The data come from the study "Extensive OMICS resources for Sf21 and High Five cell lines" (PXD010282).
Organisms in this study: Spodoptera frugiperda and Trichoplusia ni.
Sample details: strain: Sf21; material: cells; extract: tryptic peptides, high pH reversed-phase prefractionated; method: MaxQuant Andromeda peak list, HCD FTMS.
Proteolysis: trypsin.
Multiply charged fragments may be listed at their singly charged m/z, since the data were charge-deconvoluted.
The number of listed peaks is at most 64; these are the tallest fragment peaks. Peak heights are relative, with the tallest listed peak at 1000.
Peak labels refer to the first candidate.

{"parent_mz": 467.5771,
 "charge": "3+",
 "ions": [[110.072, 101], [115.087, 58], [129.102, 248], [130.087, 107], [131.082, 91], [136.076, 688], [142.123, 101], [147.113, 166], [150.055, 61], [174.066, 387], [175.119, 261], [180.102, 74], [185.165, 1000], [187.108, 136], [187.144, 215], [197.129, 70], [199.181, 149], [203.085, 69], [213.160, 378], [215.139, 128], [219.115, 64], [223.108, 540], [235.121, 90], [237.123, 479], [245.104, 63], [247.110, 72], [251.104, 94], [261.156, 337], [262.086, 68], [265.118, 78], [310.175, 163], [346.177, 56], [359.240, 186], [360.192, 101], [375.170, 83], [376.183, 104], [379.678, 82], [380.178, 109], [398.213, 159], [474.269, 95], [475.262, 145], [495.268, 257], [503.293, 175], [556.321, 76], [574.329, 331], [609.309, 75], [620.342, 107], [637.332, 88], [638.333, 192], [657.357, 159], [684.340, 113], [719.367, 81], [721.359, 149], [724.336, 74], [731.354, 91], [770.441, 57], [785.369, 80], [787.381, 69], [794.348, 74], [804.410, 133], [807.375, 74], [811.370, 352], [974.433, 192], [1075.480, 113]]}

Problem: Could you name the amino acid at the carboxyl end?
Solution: Lysine, i.e. K.

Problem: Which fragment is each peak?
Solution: y1 at 147.113; y2 at 261.156; y2^2 at 131.082; y3 at 398.213; y4 at 495.268; y5 at 609.309; y6 at 724.336; y7 at 811.370; y8 at 974.433; y9 at 1075.480; b2 at 213.160; y1-H2O at 129.102; y1-NH3 at 130.087; y7-NH3 at 794.348; a2 at 185.165; imm. H at 110.072; imm. Y at 136.076

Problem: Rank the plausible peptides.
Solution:
- VLITYSDNPHNK, probability 0.99